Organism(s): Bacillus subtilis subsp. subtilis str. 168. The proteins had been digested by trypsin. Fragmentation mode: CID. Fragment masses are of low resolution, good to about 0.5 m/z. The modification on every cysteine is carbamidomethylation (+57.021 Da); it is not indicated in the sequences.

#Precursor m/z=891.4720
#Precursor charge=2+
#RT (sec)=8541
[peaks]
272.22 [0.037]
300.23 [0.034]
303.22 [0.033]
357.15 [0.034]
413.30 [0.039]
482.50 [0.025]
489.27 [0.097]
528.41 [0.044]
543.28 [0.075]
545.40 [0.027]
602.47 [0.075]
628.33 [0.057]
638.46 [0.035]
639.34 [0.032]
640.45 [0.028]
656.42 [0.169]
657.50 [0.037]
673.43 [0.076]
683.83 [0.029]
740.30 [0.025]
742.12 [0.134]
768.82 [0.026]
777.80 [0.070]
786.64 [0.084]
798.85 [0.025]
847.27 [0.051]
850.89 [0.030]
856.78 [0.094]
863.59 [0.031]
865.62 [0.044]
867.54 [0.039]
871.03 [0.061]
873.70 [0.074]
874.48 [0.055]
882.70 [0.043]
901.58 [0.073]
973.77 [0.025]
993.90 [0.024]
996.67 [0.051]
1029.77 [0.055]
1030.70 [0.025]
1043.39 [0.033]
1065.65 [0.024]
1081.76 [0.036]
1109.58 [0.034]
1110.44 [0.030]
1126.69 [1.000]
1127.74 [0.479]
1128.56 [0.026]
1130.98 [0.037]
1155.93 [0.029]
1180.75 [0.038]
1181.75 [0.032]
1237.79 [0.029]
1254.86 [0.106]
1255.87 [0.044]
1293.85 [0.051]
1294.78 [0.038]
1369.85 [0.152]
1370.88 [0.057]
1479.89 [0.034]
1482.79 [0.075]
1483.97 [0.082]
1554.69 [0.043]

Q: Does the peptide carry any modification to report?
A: None to report.

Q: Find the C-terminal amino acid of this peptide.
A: The residue is arginine (R).

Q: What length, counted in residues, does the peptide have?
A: 16 residues in total.

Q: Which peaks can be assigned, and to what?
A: y3 +GAR at 303.22; y4 +W at 489.27; y5 +L at 602.47; y6 +A at 673.43; y7 +I at 786.64; y8 +D at 901.58; y10 +GA at 1029.77; y11 +P at 1126.69; y12 +Q at 1254.86; y13 +D at 1369.85; y14^2 +L at 742.12; b2 +WI at 300.23; b3 +L at 413.30; b4 +D at 528.41; b5 +Q at 656.42; b9 at 996.67; b11 +IA at 1180.75; b12 +L at 1293.85; b13 +W at 1479.89; y12-NH3 at 1237.79; b5-H2O at 638.46; b8-H2O at 863.59; a2 at 272.22; parent-H2O^2 at 882.70; b5 13C at 657.50; y10 13C at 1030.70; y11 13C at 1127.74; b11 13C at 1181.75; y12 13C at 1255.87; b12 13C at 1294.78; y13 13C at 1370.88

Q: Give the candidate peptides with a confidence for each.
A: WILDQPGADIALWGAR
Estimated probability: 99%

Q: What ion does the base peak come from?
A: That peak, m/z 1126.69, is y11: the last 11 residues (PGADIALWGAR), charge 1+.